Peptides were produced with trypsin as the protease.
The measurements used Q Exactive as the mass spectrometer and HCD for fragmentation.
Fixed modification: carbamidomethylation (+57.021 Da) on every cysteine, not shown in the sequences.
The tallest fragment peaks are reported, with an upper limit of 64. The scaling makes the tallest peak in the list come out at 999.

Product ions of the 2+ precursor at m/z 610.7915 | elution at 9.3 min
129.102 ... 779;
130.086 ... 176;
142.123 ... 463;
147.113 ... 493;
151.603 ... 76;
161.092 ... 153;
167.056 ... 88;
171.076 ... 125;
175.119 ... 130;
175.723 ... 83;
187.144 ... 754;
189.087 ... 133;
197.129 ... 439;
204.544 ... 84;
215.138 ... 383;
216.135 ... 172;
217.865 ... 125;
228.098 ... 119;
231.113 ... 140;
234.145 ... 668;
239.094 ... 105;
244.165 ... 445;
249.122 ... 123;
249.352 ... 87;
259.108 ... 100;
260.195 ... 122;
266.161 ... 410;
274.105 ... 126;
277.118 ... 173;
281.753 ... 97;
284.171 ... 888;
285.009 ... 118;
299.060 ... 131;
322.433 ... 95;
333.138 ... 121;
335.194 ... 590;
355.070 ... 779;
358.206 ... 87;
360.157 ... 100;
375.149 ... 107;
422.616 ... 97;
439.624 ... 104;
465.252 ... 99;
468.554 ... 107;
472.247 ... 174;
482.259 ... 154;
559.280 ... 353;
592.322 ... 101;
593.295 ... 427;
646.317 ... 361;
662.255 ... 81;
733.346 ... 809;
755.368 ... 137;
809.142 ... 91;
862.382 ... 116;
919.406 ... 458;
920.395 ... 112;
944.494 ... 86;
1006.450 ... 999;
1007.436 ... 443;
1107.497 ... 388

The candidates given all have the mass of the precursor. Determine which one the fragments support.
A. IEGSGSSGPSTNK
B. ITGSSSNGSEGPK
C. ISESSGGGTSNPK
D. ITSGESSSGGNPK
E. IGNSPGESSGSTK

ITSGESSSGGNPK, choice D. Matches among the b and y ions: 2 for A, 7 for B, 4 for C, 12 for D and 3 for E.

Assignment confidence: confident, 99%
Annotated peaks: y1 at 147.113, y2 at 244.165, y3 at 358.206, y5 at 472.247, y6 at 559.280, y7 at 646.317, y8 at 733.346, y9 at 862.382, y10 at 919.406, y11 at 1006.450, y12 at 1107.497, b2 at 215.138, y1-H2O at 129.102, y1-NH3 at 130.086, b2-H2O at 197.129, a2 at 187.144, int(TS-CO) at 161.092, int(TS-H2O) at 171.076, int(TS) at 189.087, int(SGE) at 274.105, int(TSGE) at 375.149